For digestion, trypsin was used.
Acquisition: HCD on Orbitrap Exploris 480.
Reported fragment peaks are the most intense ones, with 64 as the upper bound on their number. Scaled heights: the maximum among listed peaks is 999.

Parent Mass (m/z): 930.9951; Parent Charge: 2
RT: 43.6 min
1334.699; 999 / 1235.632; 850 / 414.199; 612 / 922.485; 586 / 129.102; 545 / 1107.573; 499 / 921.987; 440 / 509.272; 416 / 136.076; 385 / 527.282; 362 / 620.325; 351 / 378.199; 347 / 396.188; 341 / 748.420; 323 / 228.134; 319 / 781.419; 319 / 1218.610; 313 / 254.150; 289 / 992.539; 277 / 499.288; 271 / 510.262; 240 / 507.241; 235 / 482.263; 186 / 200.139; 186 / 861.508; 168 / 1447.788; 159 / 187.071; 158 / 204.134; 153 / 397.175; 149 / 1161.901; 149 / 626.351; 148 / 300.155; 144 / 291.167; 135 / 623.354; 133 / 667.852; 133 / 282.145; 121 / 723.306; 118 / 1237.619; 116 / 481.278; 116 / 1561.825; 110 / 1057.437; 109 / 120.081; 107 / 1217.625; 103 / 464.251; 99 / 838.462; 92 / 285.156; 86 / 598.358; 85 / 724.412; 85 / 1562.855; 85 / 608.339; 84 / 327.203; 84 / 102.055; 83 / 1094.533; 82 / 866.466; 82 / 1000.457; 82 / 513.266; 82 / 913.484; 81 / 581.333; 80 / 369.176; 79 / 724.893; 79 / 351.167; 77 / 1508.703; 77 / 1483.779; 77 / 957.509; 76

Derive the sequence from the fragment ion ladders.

The precursor appears at m/z 930.9951 with charge 2+; its neutral mass is 1859.976 Da.

y ladder (C-terminus first), start = water + proton (19.018):
y2 204.134: +185.116 = a gap that fits G + K (order open)
y3 291.167: +87.033 = S
y4 378.199: +87.032 = S
y5 507.241: +129.042 = E
y6 620.325: +113.084 = L/I
y7 748.420: +128.095 = K
y8 861.508: +113.088 = L/I
y9 992.539: +131.031 = M
y10 1107.573: +115.034 = D
y11 1235.632: +128.059 = Q
y12 1334.699: +99.067 = V
y13 1447.788: +113.089 = L/I
y14 1561.825: +114.037 = N
From the last y ion up to MH+: 299.16 = a gap that fits L/I + W (order open)

The b-ion series, read from the N-terminus, with a start of 1.007 (one proton):
b 187.071: +186.064 = a gap that fits W, or A + D, or E + G (order open)
b 300.155: +113.084 = L/I
b 414.199: +114.044 = N
b 527.282: +113.083 = L/I
b 626.351: +99.069 = V
b 1483.779: +857.428 = an unread stretch

Together the steps give [186.064]LNLVQDMLKLESS[185.116], with each open stretch written as its mass. Any L could be I.

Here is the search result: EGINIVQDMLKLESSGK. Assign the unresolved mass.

186.064 Da is EG, whose residues add up to 186.064.
185.116 Da is GK, whose residues add up to 185.116.
Its calculated mass is 1859.966 Da, and the precursor gives 1859.976.

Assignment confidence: 0.99
Peak assignments: 102.055 = a1, 129.102 = y1-H2O, 187.071 = b2, 200.139 = internal IN-CO, 204.134 = y2, 228.134 = internal IN, 282.145 = b3-H2O, 285.156 = internal GIN, 291.167 = y3, 300.155 = b3, 327.203 = internal NIV, 378.199 = y4, 396.188 = b4-H2O, 397.175 = b4-NH3, 414.199 = b4, 499.288 = a5, 507.241 = y5, 509.272 = b5-H2O, 527.282 = b5, 598.358 = a6, 608.339 = b6-H2O, 620.325 = y6, 626.351 = b6, 667.852 = y12++, 748.420 = y7, 781.419 = y14++, 861.508 = y8, 866.466 = y16++, 921.987 = p-H2O++, 922.485 = p-NH3++, 992.539 = y9, 1107.573 = y10, 1217.625 = y11-H2O, 1218.610 = y11-NH3, 1235.632 = y11, 1334.699 = y12, 1447.788 = y13, 1483.779 = b13, 1561.825 = y14